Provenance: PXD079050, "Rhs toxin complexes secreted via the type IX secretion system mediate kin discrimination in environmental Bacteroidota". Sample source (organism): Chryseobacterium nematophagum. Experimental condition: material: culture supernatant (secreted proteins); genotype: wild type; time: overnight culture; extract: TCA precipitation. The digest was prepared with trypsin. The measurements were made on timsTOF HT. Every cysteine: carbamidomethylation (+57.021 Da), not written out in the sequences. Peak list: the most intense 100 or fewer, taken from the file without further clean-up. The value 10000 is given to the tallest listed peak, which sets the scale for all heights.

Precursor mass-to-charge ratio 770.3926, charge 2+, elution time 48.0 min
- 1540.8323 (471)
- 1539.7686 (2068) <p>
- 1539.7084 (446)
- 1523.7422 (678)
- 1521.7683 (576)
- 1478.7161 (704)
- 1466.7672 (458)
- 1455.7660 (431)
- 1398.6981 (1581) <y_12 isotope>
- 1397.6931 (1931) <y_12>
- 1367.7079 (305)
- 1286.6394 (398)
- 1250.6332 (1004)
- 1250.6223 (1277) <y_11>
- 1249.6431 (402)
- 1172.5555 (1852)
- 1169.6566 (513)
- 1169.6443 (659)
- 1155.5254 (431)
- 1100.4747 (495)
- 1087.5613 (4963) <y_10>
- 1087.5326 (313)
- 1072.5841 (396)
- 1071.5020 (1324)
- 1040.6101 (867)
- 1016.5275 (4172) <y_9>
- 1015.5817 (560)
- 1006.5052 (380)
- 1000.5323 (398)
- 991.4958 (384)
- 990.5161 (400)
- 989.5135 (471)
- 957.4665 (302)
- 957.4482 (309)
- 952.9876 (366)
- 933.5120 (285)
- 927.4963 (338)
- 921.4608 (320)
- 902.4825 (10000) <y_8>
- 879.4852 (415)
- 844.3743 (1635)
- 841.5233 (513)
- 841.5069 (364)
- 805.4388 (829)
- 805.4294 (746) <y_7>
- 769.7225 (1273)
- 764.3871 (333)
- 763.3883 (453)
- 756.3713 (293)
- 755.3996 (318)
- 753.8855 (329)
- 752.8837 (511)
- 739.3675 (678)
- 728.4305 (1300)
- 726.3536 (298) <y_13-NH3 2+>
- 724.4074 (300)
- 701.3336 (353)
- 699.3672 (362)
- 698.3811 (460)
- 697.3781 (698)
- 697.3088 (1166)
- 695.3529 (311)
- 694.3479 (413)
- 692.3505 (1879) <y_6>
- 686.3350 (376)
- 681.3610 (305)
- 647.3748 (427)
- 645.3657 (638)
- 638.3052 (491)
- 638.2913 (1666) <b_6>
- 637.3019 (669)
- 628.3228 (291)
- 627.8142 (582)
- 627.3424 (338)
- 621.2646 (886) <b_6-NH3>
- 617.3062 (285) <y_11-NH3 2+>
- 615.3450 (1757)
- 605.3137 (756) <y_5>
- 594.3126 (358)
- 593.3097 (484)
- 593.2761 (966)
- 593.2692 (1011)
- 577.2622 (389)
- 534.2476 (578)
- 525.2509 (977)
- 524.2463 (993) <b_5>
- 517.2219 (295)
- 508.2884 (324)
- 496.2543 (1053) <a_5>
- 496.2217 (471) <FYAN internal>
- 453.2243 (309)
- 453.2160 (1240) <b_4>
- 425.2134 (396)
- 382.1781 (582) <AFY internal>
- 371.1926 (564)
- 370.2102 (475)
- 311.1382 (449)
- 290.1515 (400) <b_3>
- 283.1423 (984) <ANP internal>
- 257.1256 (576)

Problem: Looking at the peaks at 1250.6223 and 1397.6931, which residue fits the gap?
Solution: The observed gap, 147.0708, agrees with the residue mass of phenylalanine (F), 147.0684.

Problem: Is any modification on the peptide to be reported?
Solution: Yes, specifically deamidation on Q13.

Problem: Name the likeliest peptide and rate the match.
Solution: {"AAFYANPLSELSQ(+0.98)K": 0.95}

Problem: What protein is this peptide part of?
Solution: T9SS C-terminal target domain-containing protein (D1632_09290, A0A3M7LDS2), residues 34 to 47 (not unique: other genes encoding it, 1).

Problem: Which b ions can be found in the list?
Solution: b3, b4, b5 and b6.

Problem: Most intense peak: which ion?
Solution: The ion y_8 gives the peak at m/z 902.4825; it corresponds to the last 8 residues (PLSELSQK), charge 1+.